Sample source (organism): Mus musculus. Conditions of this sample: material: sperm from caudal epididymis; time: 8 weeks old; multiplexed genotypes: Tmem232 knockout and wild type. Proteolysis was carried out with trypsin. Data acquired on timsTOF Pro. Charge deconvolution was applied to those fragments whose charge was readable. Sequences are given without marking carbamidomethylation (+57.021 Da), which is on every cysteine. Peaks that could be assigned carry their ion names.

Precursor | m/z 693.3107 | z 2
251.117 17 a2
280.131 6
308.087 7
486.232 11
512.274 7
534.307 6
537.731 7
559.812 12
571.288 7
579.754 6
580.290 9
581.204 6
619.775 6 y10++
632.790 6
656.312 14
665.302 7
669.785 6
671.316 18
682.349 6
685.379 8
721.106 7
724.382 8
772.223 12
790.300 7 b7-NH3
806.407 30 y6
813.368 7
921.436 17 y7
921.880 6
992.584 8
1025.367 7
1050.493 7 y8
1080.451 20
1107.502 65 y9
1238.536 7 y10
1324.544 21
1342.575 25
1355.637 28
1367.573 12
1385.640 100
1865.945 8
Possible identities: {"FMGEDLNFQER": 0.99}
Elemental formula: C60H88N16O20S | Theoretical neutral mass: 1384.6082 Da | Precursor error: -0.9 ppm | Explained intensity: 27% | Backbone bonds with an ion: 5 of 10 | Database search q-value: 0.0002 | Protein match: RIB43A-like with coiled-coils protein 2 (Ribc2, Q9D4Q1) | Position in protein: 141-151 | Species: Mus musculus | Order taken from the database: L6-R11